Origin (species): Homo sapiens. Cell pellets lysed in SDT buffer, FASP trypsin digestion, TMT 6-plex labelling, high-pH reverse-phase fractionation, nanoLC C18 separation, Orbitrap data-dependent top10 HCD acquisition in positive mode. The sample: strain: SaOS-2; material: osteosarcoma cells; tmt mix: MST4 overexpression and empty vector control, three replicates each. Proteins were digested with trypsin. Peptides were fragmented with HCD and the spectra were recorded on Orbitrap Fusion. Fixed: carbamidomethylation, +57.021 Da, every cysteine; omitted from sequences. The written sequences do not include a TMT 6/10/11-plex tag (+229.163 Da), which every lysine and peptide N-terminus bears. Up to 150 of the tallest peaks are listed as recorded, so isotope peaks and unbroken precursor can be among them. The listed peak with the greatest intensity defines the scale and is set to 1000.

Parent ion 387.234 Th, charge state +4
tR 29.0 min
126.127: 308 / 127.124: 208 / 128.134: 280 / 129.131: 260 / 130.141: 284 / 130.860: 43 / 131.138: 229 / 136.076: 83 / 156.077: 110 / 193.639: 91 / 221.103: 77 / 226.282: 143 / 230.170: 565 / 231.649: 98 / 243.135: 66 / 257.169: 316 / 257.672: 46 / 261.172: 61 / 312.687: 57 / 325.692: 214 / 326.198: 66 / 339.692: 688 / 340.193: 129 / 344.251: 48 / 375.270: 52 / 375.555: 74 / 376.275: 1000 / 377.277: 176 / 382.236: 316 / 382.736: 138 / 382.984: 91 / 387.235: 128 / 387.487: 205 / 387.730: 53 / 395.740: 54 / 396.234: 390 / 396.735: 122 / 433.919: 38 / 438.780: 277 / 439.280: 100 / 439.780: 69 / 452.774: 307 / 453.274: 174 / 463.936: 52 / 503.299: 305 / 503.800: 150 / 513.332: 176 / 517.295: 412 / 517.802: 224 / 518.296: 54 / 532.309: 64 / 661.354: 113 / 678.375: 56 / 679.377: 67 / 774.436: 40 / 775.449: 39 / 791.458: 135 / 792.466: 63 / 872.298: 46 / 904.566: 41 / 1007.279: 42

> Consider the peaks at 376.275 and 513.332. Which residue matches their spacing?
Observed difference: 137.057. Matching residue: histidine (H). Residue mass: 137.059.

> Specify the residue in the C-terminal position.
That is lysine (K).

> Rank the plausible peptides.
RYELLEHK (confidence 99%)

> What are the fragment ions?
376.275 = y1, 339.692 = b3(2+), 230.170 = intact tag, 517.295 = b6(2+), 396.234 = b4(2+), 257.169 = y2(2+), 126.127 = reporter, 452.774 = b5(2+), 130.141 = reporter, 128.134 = reporter, 129.131 = reporter, 131.138 = reporter, 127.124 = reporter, 387.487 = p(4+) isotope, 377.277 = y1 isotope, 513.332 = y2, 453.274 = b5(2+) isotope, 791.458 = b4, 340.193 = b3(2+) isotope, 387.235 = p(4+), 396.735 = b4(2+) isotope, 661.354 = b3-17, 193.639 = b1(2+), 136.076 = immonium Y, 243.135 = internal EL, 532.309 = b2-17, 792.466 = b4 isotope, 312.687 = y3-18(2+), 678.375 = b3, 257.672 = y2(2+) isotope, 774.436 = b4-17

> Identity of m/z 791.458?
m/z: 791.458 | Ion: b4 | Description: the first 4 residues (RYEL), charge 1+

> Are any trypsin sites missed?
1 in total, after R1.

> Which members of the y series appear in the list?
y1 and y2.